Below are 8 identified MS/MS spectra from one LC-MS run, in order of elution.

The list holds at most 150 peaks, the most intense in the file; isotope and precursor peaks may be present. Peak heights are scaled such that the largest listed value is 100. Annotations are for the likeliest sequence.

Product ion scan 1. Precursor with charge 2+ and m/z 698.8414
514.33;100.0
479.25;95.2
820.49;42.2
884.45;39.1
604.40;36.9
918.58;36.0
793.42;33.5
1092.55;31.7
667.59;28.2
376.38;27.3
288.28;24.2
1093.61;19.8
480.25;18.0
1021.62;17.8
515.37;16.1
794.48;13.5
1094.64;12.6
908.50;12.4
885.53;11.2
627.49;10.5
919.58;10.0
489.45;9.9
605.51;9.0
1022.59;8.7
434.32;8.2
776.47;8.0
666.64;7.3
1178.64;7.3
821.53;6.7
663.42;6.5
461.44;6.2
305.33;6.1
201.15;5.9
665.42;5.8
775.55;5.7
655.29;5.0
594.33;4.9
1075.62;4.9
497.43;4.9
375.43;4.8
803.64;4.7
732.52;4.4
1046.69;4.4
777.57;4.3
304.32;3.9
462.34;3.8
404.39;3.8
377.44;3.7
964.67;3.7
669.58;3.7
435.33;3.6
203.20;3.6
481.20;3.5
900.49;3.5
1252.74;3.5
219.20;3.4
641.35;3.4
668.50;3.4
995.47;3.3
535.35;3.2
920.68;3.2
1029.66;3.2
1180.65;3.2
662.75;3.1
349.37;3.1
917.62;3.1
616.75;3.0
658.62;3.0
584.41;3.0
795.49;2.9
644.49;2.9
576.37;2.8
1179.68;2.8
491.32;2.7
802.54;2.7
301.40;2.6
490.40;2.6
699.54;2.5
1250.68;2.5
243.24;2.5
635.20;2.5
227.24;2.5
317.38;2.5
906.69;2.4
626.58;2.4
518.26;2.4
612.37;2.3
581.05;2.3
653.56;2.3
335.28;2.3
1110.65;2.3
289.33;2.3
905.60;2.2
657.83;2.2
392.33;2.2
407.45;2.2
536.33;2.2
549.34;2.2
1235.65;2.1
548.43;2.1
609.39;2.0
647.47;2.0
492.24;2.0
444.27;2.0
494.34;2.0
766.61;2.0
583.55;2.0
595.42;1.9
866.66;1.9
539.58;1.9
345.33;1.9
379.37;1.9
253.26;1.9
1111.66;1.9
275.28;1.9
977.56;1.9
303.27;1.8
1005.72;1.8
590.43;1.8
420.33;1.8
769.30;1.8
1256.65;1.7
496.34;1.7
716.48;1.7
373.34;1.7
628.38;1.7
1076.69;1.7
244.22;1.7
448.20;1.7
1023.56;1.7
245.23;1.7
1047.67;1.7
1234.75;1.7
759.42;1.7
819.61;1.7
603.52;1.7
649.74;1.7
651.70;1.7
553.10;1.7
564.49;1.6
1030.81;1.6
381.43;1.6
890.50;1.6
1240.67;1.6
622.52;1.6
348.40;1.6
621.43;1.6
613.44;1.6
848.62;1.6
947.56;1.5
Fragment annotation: 335.28 y2; 376.38 b1; 377.44 b1 isotope; 392.33 y3; 461.44 a2; 479.25 y4; 480.25 y4 isotope; 489.45 b2; 490.40 b2 isotope; 594.33 y5; 595.42 y5 isotope; 604.40 b3; 605.51 b3 isotope; 665.42 y6; 732.52 b4; 776.47 y7-NH3; 777.57 y7-NH3 isotope; 793.42 y7; 794.48 y7 isotope; 803.64 b5; 900.49 b6-H2O; 908.50 y8; 918.58 b6; 919.58 b6 isotope; 1021.62 y9; 1022.59 y9 isotope
Ranking:
1. [iTRAQ8plex]-ALDQADSGC[Carbamidomethyl]R	99%
Modifications: an iTRAQ 8-plex tag on the N-terminus and carbamidomethylation on C9 | Precursor error: -2.6 ppm | Share of listed intensity explained: 37% | Residues the ladder does not order: C9-R10

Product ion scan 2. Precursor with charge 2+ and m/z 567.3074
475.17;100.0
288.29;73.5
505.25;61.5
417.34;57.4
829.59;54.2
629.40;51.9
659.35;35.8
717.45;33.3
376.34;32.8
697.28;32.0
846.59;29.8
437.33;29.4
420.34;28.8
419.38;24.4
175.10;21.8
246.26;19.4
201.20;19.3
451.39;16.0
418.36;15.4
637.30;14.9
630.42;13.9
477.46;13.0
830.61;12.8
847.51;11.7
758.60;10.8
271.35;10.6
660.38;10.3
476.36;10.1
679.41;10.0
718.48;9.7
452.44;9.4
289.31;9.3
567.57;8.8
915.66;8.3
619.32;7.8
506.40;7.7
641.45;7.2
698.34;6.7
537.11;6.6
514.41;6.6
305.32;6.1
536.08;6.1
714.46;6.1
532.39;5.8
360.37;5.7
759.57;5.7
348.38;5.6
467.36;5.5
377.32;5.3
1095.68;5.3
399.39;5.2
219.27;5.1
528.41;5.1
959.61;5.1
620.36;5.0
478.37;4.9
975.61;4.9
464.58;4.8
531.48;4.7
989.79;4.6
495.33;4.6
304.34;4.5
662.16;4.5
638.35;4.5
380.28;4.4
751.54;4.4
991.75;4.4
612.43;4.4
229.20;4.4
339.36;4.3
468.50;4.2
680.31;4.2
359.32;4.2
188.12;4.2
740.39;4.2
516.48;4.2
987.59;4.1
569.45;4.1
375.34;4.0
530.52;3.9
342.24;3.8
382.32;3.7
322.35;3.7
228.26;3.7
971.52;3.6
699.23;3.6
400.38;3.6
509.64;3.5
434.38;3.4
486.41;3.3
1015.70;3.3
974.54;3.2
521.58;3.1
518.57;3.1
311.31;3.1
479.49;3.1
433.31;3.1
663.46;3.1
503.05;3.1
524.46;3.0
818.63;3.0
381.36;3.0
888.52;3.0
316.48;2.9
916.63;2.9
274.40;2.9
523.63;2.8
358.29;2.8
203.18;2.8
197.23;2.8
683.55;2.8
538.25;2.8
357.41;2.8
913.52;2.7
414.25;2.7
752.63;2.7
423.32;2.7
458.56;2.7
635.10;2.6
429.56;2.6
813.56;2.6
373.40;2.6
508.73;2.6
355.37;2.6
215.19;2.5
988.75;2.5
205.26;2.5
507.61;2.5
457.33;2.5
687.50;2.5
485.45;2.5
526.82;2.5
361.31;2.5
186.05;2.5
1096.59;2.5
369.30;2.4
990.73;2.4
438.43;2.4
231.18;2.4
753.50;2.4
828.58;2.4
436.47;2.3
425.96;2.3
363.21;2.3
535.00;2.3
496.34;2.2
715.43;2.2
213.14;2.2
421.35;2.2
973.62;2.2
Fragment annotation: 175.10 y1; 288.29 y2; 348.38 a1; 376.34 b1; 377.32 b1 isotope; 417.34 y3; 418.36 y3 isotope; 477.46 a2; 505.25 b2; 506.40 b2 isotope; 532.39 y4; 629.40 y5; 630.42 y5 isotope; 717.45 b4; 718.48 b4 isotope; 740.39 y6-H2O; 758.60 y6; 759.57 y6 isotope; 846.59 b5; 847.51 b5 isotope; 959.61 b6
Ranking:
1. [iTRAQ8plex]-AEPDELR	99%
Modifications: an iTRAQ 8-plex tag on the N-terminus | Precursor error: -2.5 ppm | Share of listed intensity explained: 36% | Residues the ladder does not order: none

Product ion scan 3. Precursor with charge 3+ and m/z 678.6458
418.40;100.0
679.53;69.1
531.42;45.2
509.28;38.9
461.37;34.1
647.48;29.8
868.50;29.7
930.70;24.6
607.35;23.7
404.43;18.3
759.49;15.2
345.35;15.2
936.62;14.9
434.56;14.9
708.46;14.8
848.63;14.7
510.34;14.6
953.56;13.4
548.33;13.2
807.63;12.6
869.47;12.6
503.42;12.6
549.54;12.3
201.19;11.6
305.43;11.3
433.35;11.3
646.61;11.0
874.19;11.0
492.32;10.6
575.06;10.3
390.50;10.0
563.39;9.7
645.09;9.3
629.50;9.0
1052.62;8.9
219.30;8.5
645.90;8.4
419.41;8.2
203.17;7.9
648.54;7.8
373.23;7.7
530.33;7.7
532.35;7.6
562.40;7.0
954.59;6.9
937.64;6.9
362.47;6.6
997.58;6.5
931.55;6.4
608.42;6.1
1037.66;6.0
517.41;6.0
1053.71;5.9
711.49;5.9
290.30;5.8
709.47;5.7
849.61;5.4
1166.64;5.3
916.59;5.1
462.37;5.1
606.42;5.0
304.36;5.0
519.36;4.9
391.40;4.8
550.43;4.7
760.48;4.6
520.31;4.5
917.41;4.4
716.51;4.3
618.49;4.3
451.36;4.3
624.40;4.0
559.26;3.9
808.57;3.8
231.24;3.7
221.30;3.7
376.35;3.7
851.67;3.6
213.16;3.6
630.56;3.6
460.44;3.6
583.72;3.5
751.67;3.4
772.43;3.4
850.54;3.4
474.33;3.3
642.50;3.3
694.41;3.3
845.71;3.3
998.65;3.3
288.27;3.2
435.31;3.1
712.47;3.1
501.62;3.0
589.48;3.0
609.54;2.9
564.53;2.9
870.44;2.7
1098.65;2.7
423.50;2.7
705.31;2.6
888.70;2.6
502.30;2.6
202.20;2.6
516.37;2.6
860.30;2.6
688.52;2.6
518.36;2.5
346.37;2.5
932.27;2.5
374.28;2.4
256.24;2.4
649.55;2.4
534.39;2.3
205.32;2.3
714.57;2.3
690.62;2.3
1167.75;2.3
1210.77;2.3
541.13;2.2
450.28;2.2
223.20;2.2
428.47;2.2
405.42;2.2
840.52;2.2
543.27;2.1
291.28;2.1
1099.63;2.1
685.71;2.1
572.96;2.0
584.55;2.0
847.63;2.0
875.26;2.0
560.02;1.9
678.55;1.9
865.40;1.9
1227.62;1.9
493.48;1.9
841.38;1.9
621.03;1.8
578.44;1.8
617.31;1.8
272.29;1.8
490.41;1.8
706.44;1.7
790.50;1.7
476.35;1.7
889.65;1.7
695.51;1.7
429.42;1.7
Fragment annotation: 288.27 y2; 345.35 y3; 404.43 b5^2+; 433.35 a2; 461.37 b2; 462.37 b2 isotope; 492.32 y4; 493.48 y4 isotope; 548.33 b3; 575.06 b8-H2O^2+; 607.35 y5; 608.42 y5 isotope; 629.50 b4-H2O; 630.56 b4-H2O isotope; 647.48 b4; 648.54 b4 isotope; 694.41 y11^2+; 708.46 y6; 709.47 y6 isotope; 807.63 b5; 808.57 b5 isotope; 868.50 y7; 869.47 y7 isotope; 874.19 b13^2+; 930.70 b14^2+; 936.62 b6; 937.64 b6 isotope; 997.58 y8; 998.65 y8 isotope; 1037.66 b7; 1098.65 y9; 1099.63 y9 isotope; 1166.64 b8; 1167.75 b8 isotope; 1227.62 y10
Ranking:
1. [iTRAQ8plex]-GVSVC[Carbamidomethyl]ETEC[Carbamidomethyl]TDM[Oxidation]GLR	99%
Modifications: an iTRAQ 8-plex tag on the N-terminus, carbamidomethylation on C5, carbamidomethylation on C9 and oxidation on M12 | Precursor error: -0.7 ppm | Share of listed intensity explained: 33% | Residues the ladder does not order: G1-V2

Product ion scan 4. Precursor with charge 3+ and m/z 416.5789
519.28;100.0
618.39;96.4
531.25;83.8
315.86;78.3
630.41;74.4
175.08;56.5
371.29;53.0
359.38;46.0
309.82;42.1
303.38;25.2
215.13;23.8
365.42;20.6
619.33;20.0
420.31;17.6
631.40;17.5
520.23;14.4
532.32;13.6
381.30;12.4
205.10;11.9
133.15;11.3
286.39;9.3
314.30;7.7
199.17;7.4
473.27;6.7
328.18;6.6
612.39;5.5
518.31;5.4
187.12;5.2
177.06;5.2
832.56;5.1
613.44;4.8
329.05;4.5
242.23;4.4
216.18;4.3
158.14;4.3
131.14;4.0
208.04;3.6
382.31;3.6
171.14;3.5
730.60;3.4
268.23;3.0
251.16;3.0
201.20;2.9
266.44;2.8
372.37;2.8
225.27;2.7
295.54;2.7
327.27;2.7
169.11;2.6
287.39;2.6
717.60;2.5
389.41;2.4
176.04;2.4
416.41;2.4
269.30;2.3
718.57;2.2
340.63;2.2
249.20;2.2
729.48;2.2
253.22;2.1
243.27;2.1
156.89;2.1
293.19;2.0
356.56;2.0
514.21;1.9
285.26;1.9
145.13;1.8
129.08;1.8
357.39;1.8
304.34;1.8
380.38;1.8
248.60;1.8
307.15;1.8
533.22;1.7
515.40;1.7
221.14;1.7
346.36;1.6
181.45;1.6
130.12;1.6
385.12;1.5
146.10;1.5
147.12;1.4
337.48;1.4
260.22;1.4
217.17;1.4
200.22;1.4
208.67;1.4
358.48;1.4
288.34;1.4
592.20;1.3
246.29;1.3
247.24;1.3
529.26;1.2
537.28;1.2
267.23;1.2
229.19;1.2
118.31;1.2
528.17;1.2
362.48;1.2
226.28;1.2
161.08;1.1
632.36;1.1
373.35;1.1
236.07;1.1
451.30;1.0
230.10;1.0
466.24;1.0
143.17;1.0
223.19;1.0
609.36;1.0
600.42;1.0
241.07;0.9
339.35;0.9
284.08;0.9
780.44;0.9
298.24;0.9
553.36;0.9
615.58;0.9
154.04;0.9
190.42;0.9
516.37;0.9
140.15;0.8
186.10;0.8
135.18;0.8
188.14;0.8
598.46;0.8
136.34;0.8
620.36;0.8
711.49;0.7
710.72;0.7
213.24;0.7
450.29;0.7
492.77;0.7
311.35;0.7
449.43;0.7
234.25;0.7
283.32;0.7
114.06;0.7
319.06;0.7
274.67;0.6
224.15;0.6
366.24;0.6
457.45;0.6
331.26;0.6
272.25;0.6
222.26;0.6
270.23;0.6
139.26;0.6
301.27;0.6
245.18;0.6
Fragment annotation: 158.14 y1-NH3; 175.08 y1; 303.38 y2; 309.82 b3^2+; 315.86 y5^2+; 359.38 b4^2+; 365.42 y6^2+; 420.31 b1; 473.27 b6^2+; 519.28 b2; 520.23 b2 isotope; 531.25 y4; 532.32 y4 isotope; 612.39 y5-H2O; 618.39 b3; 619.33 b3 isotope; 630.41 y5; 631.40 y5 isotope; 717.60 b4; 729.48 y6; 832.56 b5
Ranking:
1. [iTRAQ8plex]-DVVVDIQR	99%
Modifications: an iTRAQ 8-plex tag on the N-terminus | Precursor error: -3.1 ppm | Share of listed intensity explained: 68% | Residues the ladder does not order: none

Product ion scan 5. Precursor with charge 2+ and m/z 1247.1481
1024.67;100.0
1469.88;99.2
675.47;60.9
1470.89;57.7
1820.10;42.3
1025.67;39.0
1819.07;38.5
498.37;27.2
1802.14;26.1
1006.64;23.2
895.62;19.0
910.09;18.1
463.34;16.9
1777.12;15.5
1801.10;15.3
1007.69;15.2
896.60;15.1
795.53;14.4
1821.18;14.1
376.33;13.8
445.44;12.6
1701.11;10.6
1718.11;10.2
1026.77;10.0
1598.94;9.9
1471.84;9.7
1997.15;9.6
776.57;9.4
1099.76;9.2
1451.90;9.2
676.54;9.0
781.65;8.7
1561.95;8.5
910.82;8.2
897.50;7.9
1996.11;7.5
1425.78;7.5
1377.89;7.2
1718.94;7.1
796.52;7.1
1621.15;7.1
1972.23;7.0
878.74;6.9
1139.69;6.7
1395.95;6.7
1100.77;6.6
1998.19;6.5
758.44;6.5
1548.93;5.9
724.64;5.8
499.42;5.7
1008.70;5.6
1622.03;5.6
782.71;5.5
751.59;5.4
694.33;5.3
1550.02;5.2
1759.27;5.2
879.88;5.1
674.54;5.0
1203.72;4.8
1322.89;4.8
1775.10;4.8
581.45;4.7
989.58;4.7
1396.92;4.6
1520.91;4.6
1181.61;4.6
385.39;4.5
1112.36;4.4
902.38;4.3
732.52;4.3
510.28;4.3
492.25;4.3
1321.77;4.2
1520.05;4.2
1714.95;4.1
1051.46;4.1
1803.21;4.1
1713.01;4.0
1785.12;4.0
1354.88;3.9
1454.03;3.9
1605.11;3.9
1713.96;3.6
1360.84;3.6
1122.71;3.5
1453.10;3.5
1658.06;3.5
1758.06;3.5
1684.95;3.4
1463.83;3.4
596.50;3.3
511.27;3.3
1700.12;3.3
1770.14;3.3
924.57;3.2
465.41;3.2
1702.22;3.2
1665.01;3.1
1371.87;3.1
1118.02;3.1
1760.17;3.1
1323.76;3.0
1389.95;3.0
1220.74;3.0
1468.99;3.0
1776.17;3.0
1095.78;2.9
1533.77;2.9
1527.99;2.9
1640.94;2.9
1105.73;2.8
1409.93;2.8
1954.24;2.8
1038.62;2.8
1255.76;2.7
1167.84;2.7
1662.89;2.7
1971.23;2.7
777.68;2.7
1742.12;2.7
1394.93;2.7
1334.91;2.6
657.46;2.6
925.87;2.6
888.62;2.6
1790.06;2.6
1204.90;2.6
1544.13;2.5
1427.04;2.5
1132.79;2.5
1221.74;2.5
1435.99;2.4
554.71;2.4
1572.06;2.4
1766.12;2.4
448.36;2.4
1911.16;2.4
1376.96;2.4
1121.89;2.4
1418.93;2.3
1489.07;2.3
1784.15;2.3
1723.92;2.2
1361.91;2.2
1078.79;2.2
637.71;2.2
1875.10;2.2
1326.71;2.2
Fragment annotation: 376.33 b1; 385.39 y3; 445.44 b2-H2O; 463.34 b2; 498.37 y4; 499.42 y4 isotope; 657.46 b4-H2O; 675.47 b4; 676.54 b4 isotope; 724.64 y6; 758.44 b5-H2O; 776.57 b5; 777.68 b5 isotope; 781.65 y7; 782.71 y7 isotope; 895.62 y8; 910.09 y16^2+; 1006.64 y9-H2O; 1007.69 y9-H2O isotope; 1024.67 y9; 1025.67 y9 isotope; 1099.76 b8; 1100.77 b8 isotope; 1122.71 y10-NH3; 1139.69 y10; 1220.74 y11-H2O; 1255.76 b9; 1354.88 b10; 1394.93 y12; 1451.90 b11-H2O; 1453.10 b11-H2O isotope; 1469.88 b11; 1470.89 b11 isotope; 1598.94 b12; 1684.95 a13; 1713.01 b13; 1713.96 b13 isotope; 1718.11 y15; 1718.94 y15 isotope; 1801.10 y16-H2O; 1819.07 y16; 1820.10 y16 isotope; 1996.11 b16; 1997.15 b16 isotope
Ranking:
1. [iTRAQ8plex]-ASPDTPPERVDENGPELLPR	99%
Modifications: an iTRAQ 8-plex tag on the N-terminus | Precursor error: +0.1 ppm | Share of listed intensity explained: 61% | Residues the ladder does not order: P3-D4, P6-E8, P15-E16, L18-R20

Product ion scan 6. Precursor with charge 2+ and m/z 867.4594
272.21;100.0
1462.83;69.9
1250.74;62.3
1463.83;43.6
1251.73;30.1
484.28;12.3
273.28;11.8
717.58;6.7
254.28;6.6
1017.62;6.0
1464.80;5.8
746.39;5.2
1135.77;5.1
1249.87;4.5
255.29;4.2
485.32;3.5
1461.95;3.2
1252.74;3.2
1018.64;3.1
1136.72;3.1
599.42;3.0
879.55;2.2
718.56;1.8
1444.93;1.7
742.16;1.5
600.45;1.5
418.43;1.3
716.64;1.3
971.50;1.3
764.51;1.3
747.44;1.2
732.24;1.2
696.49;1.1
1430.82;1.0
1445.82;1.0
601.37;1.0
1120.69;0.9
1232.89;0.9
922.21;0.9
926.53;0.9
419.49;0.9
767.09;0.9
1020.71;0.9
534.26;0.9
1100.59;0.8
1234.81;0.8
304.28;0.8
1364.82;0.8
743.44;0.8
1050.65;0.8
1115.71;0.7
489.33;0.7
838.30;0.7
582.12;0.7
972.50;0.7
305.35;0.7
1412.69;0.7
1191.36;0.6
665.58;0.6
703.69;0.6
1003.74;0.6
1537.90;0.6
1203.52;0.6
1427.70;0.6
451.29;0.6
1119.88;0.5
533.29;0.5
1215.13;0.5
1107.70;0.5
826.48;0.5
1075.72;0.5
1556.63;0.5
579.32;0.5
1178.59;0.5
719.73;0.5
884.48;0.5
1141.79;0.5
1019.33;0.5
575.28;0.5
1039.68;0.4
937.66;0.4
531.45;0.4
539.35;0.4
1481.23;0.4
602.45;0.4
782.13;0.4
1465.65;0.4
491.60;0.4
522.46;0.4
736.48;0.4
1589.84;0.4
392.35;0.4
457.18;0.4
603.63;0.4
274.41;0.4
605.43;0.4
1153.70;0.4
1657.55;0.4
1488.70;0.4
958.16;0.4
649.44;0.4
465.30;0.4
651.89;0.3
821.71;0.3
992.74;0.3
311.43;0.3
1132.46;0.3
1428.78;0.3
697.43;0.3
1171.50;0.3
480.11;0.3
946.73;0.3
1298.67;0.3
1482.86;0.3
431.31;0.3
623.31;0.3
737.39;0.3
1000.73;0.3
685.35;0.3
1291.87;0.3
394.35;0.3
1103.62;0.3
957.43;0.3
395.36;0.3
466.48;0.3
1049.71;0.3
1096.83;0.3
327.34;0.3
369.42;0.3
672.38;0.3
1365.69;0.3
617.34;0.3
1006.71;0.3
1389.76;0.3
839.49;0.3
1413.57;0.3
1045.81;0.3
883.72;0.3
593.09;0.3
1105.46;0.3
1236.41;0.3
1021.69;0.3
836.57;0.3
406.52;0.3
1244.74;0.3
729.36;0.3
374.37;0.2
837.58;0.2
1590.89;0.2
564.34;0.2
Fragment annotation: 254.28 y2-H2O; 272.21 y2; 484.28 y4; 485.32 y4 isotope; 599.42 y5; 600.45 y5 isotope; 717.58 b4; 718.56 b4 isotope; 1017.62 y8; 1018.64 y8 isotope; 1135.77 b7; 1136.72 b7 isotope; 1250.74 b8; 1251.73 b8 isotope; 1462.83 b10; 1463.83 b10 isotope
Ranking:
1. [iTRAQ8plex]-LIADFRDDPDPR	90%
Modifications: an iTRAQ 8-plex tag on the N-terminus | Precursor error: -0.5 ppm | Share of listed intensity explained: 77% | Residues the ladder does not order: L1-D4, F5-D7, P9-D10, P11-R12

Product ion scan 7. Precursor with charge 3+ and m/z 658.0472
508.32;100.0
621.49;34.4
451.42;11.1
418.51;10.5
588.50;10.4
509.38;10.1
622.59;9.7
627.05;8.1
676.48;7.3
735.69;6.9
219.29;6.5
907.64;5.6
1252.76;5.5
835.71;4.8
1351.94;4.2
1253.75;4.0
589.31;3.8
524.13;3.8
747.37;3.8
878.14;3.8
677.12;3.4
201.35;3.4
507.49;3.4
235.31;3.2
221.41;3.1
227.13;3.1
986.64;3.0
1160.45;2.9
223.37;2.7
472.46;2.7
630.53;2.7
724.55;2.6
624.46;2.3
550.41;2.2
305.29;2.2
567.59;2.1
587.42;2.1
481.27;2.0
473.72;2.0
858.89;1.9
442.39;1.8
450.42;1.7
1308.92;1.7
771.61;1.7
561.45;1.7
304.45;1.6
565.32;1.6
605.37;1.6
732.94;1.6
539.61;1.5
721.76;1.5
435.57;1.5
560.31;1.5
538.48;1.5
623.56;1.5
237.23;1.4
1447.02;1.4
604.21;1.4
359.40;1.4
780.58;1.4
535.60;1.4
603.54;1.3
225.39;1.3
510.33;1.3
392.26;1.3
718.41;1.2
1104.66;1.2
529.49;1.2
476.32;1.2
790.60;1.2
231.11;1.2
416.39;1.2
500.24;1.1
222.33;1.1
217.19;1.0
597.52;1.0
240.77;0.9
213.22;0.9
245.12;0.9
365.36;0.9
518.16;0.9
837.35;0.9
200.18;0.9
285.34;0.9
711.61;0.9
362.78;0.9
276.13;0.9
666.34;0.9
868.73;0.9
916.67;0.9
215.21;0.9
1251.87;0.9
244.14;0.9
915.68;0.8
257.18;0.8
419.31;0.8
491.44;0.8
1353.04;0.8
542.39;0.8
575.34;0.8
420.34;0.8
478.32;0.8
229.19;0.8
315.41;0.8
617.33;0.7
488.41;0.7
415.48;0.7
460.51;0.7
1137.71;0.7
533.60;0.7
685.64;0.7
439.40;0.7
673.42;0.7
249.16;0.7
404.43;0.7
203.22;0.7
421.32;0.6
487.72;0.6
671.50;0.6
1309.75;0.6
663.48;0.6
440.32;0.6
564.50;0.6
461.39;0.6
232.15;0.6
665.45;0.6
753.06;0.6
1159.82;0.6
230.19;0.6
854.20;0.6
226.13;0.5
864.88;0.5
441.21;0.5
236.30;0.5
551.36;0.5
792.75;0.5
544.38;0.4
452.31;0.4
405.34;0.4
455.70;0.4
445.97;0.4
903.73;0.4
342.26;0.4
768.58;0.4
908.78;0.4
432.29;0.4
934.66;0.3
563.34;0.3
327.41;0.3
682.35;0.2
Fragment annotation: 418.51 b1; 451.42 y1; 452.31 y1 isotope; 508.32 y2; 509.38 y2 isotope; 588.50 b3; 589.31 b3 isotope; 621.49 y3; 622.59 y3 isotope; 627.05 b9^2+; 676.48 b10^2+; 735.69 b4; 835.71 y5; 907.64 b6; 908.78 b6 isotope; 1252.76 b9; 1253.75 b9 isotope; 1351.94 b10; 1353.04 b10 isotope
Ranking:
1. [iTRAQ8plex]-LGIFGDTEDVLGK[iTRAQ8plex]	99%
Modifications: an iTRAQ 8-plex tag on the N-terminus and an iTRAQ 8-plex tag on K13 | Precursor error: +3.0 ppm | Share of listed intensity explained: 59% | Residues the ladder does not order: G2-I3, G5-D6, T7-E8

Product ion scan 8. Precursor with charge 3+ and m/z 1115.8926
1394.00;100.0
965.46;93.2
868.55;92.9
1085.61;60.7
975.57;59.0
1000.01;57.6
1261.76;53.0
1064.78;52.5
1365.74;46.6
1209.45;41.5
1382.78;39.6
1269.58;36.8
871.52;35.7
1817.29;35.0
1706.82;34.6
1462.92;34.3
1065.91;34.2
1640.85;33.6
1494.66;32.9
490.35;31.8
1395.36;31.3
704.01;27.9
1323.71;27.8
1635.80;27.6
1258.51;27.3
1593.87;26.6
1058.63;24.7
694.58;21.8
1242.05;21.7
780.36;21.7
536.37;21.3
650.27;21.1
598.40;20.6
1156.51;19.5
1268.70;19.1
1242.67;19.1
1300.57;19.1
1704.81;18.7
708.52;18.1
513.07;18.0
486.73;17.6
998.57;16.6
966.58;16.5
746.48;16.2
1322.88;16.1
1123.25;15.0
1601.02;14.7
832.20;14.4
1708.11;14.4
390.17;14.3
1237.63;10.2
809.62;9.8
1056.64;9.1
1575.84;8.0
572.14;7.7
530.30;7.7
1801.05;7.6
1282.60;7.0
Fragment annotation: 490.35 y4; 694.58 y6; 868.55 y8; 965.46 b6; 966.58 b6 isotope; 1064.78 y10; 1065.91 y10 isotope; 1209.45 b8; 1268.70 y12; 1322.88 b9; 1394.00 b10; 1575.84 b12-H2O; 1593.87 b12; 1706.82 b13
Ranking:
1. [iTRAQ8plex]-C[Carbamidomethyl]GESVQPFLASILEELM[Oxidation]GPVSSGFSEVR	90%
Modifications: an iTRAQ 8-plex tag on the N-terminus, carbamidomethylation on C1 and oxidation on M17 | Precursor error: -0.5 ppm | Share of listed intensity explained: 35% | Residues the ladder does not order: C1-Q6, P7-F8, S11-I12, E14-L16, M17-G18, P19-V20, G23-F24, S25-R28

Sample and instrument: Material from Rattus rattus was analysed. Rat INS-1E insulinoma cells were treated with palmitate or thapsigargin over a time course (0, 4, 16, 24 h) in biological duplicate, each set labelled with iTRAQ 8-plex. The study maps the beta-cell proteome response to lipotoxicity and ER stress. Conditions of this sample: material: INS-1E insulinoma cells; strain: INS-1E. Peptides were produced with trypsin as the protease. MS/MS on LTQ Orbitrap Velos, fragmentation by CID. The fragment scans are low resolution (about ±0.5 m/z).